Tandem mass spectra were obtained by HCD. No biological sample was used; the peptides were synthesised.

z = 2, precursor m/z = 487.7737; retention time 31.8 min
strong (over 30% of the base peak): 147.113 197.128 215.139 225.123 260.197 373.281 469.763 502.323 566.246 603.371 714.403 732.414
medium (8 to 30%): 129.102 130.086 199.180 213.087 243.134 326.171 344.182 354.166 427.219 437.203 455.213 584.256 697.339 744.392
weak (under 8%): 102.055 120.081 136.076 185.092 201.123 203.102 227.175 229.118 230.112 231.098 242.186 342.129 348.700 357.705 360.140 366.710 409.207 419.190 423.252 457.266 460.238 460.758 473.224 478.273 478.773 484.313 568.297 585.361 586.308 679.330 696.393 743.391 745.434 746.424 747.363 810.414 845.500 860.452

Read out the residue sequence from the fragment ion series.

The 2+ precursor ion, m/z 487.7737, has neutral mass 973.533 Da.

The y series goes from the C-terminus, and its starting value is water plus a proton (19.018):
y1 147.113: +128.095 = K
y2 260.197: +113.084 = L/I
y3 373.281: +113.084 = L/I
y4 502.323: +129.042 = E
y5 603.371: +101.048 = T
y6 732.414: +129.043 = E
y7 845.500: +113.086 = L/I
From: last y ion; to: whole peptide (MH+); difference: 129.04 = E

Reading from the N-terminal end, the b series starts at a proton (1.007):
b2 243.134: +242.127 = a gap that could be E + L/I, or K + N
b4 473.224: +230.090 = a gap that could be E + T, or M + V

The peptide ELETEIIK is the match, with a theoretical mass of 973.533 Da. The steps do not tell L from I, so the letters chosen there are not shown by the ladders.

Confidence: 99%
Fragment annotation: 603.371 y5+; 732.414 y6+; 260.197 y2+; 215.139 a2+; 225.123 b2-H2O+; 147.113 y1+; 502.323 y4+; 373.281 y3+; 714.403 y6-H2O+; 455.213 b4-H2O+; 584.256 b5-H2O+; 243.134 b2+; 354.166 b3-H2O+; 697.339 b6-H2O+; 213.087 internal-ET-H2O; 130.086 y1-NH3+; 129.102 y1-H2O+; 199.180 internal-II-CO; 344.182 a3+; 231.098 internal-ET; 366.710 y6++; 357.705 y6-H2O++; 102.055 a1+; 342.129 internal-ETE-H2O; 423.252 y7++; 473.224 b4+; 227.175 internal-II; 478.773 precursor-H2O++; 242.186 y2-H2O+; 484.313 y4-H2O+; 845.500 y7+; 585.361 y5-H2O+; 360.140 internal-ETE; 457.266 internal-TEII; 203.102 internal-ET-CO